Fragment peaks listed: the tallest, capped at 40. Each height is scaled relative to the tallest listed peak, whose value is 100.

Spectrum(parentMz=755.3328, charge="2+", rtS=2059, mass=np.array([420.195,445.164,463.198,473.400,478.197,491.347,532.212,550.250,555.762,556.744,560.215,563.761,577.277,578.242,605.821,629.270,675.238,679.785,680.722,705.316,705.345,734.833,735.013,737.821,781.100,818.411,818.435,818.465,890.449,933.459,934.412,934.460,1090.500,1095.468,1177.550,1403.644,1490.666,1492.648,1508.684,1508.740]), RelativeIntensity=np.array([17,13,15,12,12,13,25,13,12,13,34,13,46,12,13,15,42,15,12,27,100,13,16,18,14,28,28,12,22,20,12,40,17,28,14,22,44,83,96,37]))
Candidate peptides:
  FADNEDLQSEWR (confidence 90%)
Mods: none
Formula: C65H92N18O24
Theoretical neutral mass: 1508.6532 Da
Precursor error: -1.4 ppm
Share of listed intensity explained: 23%
Neutral mass: 1508.651 Da
Interpreted peaks: {"577.277": "y(4)+", "675.238": "b(6)-NH3+", "705.345": "y(5)+", "818.411": "y(6)+", "933.459": "y(7)+"}

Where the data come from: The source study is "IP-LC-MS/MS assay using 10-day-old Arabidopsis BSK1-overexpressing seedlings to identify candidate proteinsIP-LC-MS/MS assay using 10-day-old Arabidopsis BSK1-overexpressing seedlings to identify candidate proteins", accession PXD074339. organism=Arabidopsis thaliana. The sample: material: seedlings; time: 10 days; extract: anti-GFP immunoprecipitation. Digestion protease: trypsin. Run on timsTOF Pro, fragmented with CID.